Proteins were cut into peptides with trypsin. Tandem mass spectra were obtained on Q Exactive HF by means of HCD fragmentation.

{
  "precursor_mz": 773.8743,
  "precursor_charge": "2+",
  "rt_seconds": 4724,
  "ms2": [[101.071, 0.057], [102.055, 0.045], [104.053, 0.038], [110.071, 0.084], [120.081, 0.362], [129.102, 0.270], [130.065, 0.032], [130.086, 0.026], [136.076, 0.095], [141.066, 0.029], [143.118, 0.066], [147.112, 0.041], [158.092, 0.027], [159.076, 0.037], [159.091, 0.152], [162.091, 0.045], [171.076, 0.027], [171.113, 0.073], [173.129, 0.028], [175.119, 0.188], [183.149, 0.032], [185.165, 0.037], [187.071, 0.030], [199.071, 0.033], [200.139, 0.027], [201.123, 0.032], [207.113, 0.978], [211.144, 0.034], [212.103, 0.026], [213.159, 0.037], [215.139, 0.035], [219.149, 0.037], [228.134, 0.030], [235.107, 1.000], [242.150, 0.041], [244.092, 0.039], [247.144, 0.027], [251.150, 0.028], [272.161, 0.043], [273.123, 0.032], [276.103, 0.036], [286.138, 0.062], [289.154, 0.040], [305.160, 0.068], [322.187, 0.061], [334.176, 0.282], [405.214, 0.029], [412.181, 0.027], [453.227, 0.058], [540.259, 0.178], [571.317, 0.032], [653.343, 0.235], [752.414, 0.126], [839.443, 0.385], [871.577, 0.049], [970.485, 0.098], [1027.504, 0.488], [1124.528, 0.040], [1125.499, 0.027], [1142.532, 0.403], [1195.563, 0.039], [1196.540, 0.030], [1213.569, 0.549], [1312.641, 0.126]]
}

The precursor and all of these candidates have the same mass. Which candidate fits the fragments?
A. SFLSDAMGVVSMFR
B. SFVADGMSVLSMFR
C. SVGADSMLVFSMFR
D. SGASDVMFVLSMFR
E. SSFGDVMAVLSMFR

The answer is B. b and y ions matched to peaks: 6 for A, 15 for B, 4 for C, 6 for D and 6 for E.

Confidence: confident
Ions assigned: [(175.12, "y1"), (322.19, "y2"), (453.23, "y3"), (540.26, "y4"), (653.34, "y5"), (752.41, "y6"), (839.44, "y7"), (970.49, "y8"), (1027.50, "y9"), (1142.53, "y10"), (1213.57, "y11"), (1312.64, "y12"), (235.11, "b2"), (334.18, "b3"), (405.21, "b4"), (158.09, "y1-17"), (305.16, "y2-17"), (1124.53, "y10-18"), (1125.50, "y10-17"), (1195.56, "y11-18"), (1196.54, "y11-17"), (207.11, "a2"), (143.12, "int VA-28"), (159.08, "int AD-28"), (171.11, "int VA"), (173.13, "int LS-28"), (185.17, "int VL-28"), (187.07, "int AD"), (201.12, "int LS"), (213.16, "int VL"), (219.15, "int FV-28"), (244.09, "int ADG"), (247.14, "int FV"), (276.10, "int GMS"), (286.14, "int VAD"), (104.05, "imm(M)"), (120.08, "imm(F)")]